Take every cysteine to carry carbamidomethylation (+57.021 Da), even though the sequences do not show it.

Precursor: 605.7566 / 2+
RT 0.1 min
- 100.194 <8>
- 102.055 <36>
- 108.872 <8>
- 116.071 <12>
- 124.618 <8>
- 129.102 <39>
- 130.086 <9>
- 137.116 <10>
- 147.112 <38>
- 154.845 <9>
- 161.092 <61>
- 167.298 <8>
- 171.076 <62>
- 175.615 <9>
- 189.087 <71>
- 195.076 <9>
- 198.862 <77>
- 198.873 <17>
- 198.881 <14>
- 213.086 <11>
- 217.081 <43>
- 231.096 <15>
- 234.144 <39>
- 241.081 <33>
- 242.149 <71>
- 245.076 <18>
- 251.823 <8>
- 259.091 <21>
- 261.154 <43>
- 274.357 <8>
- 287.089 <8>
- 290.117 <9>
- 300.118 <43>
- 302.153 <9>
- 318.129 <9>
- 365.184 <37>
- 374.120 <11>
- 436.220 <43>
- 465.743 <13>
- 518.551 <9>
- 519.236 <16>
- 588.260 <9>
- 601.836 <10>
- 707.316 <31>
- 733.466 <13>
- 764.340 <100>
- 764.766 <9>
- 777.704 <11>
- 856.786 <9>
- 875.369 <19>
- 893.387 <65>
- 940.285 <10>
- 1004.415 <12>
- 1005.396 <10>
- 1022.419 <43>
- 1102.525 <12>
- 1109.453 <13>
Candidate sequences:
- TSEEGTSEENK - 99%
Molecular formula: C46H75N13O25; Theoretical neutral mass: 1209.4997 Da; Precursor error: -0.9 ppm; Intensity explained: 60%; Species: Homo sapiens; Measured neutral mass: 1209.499 Da; Order taken from the database: T6-S7
Assignments: 102.06 = imm. E; 129.10 = y1-H2O; 130.09 = y1-NH3; 147.11 = y1; 161.09 = a2; 171.08 = b2-H2O; 189.09 = b2; 217.08 = SE internal; 231.10 = EE-CO internal; 241.08 = EE-H2O internal; 259.09 = EE internal; 261.15 = y2; 300.12 = b3-H2O; 318.13 = b3; 519.24 = y4; 588.26 = y5-H2O; 707.32 = y6; 764.34 = y7; 875.37 = y8-H2O; 893.39 = y8; 1004.42 = y9-H2O; 1005.40 = y9-NH3; 1022.42 = y9; 1109.45 = y10

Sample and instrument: Taxon: Homo sapiens. Peptides were produced with trypsin as the protease. Method used for fragmentation: HCD.